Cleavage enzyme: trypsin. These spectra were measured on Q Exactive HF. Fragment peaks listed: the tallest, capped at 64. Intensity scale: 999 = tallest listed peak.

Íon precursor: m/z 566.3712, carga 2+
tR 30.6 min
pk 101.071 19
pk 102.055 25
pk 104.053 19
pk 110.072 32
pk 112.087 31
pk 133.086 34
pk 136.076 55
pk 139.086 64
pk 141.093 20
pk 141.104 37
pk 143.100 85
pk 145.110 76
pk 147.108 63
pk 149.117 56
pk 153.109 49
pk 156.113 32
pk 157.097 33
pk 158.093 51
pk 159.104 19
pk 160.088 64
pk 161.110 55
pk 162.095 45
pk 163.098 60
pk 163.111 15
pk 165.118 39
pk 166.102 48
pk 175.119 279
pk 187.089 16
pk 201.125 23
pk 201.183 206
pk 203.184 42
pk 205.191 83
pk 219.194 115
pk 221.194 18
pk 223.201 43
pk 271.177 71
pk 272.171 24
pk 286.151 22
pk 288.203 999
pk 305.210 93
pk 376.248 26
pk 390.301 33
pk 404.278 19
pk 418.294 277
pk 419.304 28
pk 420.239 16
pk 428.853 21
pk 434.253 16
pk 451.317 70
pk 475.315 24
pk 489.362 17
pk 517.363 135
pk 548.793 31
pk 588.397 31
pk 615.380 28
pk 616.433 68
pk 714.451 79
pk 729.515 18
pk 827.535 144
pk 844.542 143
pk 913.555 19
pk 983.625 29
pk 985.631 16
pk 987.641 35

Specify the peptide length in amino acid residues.
Residues: 7.

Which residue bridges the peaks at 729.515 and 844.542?
The spacing comes out at 115.027. That corresponds to aspartate (D), residue mass 115.027.

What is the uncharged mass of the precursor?
Subtract 1.00728 from the m/z and multiply the result by 2: 1130.728 Da.

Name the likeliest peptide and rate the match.
[+304.2054]-LVVLDIR
Est. probability: 99%

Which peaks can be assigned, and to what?
112.087 R-NH3 immonium
158.093 y1-NH3
175.119 y1
271.177 y2-NH3
288.203 y2
305.210 whole tag
390.301 a1
418.294 b1
489.362 a2
517.363 b2
615.380 y5
616.433 b3
714.451 y6
729.515 b4
844.542 b5

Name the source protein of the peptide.
Proteasome activator complex subunit 1 (A0A3Q1GH73), residues 215 to 221; number of other genes with the same peptide: 1.